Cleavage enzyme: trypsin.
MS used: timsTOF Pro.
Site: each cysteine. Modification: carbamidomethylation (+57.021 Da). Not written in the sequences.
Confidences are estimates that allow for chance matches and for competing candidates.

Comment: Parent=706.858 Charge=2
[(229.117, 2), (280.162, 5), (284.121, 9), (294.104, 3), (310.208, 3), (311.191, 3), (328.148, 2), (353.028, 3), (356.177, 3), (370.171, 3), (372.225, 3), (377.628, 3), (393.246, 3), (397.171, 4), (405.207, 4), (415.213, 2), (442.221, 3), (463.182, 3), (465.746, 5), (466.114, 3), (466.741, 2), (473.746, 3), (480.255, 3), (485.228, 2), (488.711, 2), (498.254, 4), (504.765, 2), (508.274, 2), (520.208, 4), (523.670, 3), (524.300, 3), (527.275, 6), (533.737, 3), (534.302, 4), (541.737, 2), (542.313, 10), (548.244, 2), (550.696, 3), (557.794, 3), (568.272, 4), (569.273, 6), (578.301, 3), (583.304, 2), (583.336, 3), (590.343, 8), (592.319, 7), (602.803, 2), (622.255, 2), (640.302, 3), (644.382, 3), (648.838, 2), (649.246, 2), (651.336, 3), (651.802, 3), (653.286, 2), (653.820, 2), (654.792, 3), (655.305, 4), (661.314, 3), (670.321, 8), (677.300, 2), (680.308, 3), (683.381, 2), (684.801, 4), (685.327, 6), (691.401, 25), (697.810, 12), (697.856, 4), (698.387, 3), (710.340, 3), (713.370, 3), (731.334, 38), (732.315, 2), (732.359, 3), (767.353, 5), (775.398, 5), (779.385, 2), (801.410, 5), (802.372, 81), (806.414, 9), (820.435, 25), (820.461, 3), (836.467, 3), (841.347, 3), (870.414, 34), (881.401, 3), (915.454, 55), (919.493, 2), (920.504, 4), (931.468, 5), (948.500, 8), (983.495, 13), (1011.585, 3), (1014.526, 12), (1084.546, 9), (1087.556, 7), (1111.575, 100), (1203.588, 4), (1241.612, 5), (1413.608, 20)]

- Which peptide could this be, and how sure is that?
  ATEPVIAYYETR (99%)

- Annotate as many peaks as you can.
  - 405.207: y3
- 568.272: y4
- 731.334: y5
- 802.372: y6
- 915.454: y7
- 1014.526: y8
- 1111.575: y9
- 498.254: b5
- 284.121: b3-H2O
- 697.856: precursor-H2O 2+
- 328.148: internal TEP

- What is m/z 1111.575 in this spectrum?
  You are looking at y9 at m/z 1111.575, which corresponds to the last 9 residues (PVIAYYETR), charge 1+.

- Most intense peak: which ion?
  Peak m/z 1111.575 -> y9: the last 9 residues (PVIAYYETR), charge 1+.

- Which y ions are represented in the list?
  y3, y4, y5, y6, y7, y8 and y9.

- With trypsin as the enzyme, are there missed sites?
  No, none.